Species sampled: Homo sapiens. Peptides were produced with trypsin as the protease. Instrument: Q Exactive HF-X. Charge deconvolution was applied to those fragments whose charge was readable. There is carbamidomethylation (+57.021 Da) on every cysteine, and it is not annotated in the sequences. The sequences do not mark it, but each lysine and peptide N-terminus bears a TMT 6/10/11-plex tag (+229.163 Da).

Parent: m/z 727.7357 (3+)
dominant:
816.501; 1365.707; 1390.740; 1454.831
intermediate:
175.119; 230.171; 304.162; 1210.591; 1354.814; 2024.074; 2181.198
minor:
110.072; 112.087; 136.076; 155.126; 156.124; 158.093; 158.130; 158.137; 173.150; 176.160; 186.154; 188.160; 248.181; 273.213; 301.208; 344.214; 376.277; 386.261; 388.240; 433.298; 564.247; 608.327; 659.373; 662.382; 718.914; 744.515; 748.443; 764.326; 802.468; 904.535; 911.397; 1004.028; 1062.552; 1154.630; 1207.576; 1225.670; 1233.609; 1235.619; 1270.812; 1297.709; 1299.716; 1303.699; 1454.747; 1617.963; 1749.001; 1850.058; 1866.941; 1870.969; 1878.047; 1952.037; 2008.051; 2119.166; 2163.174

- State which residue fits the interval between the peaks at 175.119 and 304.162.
  Spacing 129.043 -> glutamate (E), residue mass 129.043.

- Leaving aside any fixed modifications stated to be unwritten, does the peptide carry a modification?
  The answer is no.

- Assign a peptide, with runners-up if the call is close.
  NKDPKFAEMEER
Est. probability: 0.99

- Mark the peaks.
  175.119 [y1 +R], 304.162 [y2 +E], 564.247 [y4 +ME], 764.326 [y6 +AE], 911.397 [y7 +F], 1365.707 [y9 +PK], 344.214 [b1 +N], 816.501 [b3 +KD], 1270.812 [b5 +PK], 1617.963 [b8 +FAE], 1749.001 [b9 +M], 1878.047 [b10 +E], 158.093 [y1-NH3], 1850.058 [a10], 2181.198 [precursor], 802.468 [internal-PKFAE], 112.087 [R-NH3 immonium], 230.171 [cleaved tag]

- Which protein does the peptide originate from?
  Chromodomain-helicase-DNA-binding protein 4 (CHD4, Q14839), residues 600 to 611.